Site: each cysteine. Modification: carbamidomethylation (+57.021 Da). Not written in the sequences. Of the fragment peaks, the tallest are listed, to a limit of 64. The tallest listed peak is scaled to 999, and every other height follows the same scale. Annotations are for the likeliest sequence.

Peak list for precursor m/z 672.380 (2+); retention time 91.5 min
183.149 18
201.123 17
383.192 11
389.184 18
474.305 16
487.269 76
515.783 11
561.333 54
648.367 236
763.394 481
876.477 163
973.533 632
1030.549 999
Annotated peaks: b(2) 201.123, GPID internal 383.192, y(4) 474.305, y(9)^2 487.269, y(10)^2 515.783, y(5) 561.333, y(6) 648.367, y(7) 763.394, y(8) 876.477, y(9) 973.533, y(10) 1030.549
Top candidate: LSLGPIDSSVLSR
Estimated confidence: 0.99
Molecular formula: C58H102N16O20 | Calculated monoisotopic mass: 1342.7456 Da | Backbone bonds with an ion: 8 of 12 | Taxon: Homo sapiens | Peptide ends: one end was not made by the enzyme | Residues whose order the peaks leave open: L1-S2, V10-R13

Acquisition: The biological source of the sample is Homo sapiens. The peptides come from proteins digested with trypsin. Acquisition was done on Q Exactive.